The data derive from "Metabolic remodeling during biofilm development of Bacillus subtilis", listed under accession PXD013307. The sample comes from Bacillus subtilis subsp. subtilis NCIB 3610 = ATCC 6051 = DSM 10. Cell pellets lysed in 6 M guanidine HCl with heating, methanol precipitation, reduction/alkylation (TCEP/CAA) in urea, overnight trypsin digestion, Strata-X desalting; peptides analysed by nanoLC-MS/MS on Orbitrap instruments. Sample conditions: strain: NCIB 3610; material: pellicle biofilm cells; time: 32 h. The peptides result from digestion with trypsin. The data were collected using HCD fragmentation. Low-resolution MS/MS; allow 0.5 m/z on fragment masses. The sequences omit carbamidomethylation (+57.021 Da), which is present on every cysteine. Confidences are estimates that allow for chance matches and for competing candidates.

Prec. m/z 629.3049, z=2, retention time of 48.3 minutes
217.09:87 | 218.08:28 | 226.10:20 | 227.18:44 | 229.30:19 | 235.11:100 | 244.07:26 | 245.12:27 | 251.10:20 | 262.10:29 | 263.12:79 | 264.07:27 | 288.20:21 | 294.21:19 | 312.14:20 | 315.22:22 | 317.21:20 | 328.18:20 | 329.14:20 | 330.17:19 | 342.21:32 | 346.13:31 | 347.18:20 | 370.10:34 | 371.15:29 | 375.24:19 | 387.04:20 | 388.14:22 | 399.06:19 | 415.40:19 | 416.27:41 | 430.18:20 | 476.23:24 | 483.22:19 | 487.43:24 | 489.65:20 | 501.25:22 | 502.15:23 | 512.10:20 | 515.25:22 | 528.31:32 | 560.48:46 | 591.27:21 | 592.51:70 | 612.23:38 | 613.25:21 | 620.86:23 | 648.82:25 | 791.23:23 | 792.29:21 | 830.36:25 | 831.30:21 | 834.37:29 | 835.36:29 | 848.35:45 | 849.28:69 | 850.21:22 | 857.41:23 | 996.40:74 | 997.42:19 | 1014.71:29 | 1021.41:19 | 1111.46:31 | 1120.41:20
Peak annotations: 262.10 [y2 +DK]; 375.24 [y3 +L]; 476.23 [y4 +T]; 591.27 [y5 +D]; 791.23 [y7 +SL]; 848.35 [y8 +G]; 263.12 [b2 +FD]; 996.40 [b9]; 1111.46 [b10 +D]; 244.07 [y2-H2O]; 830.36 [y8-H2O]; 235.11 [a2]; 245.12 [y2-NH3 or b2-H2O]; 997.42 [b9 iso1]
Best match: FDFGSLDTLDK - near certain
Modified residues: none | Chemical formula: C57H84N12O20 | Monoisotopic mass: 1256.5925 Da | Precursor error: +2.2 ppm | Bond coverage: 8 of 10 | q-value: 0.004 | Organism: Bacillus subtilis | Neutral mass: 1256.595 Da | Peptide ends: one end was not made by the enzyme | Residues whose order the peaks leave open: F1-D2, S5-L6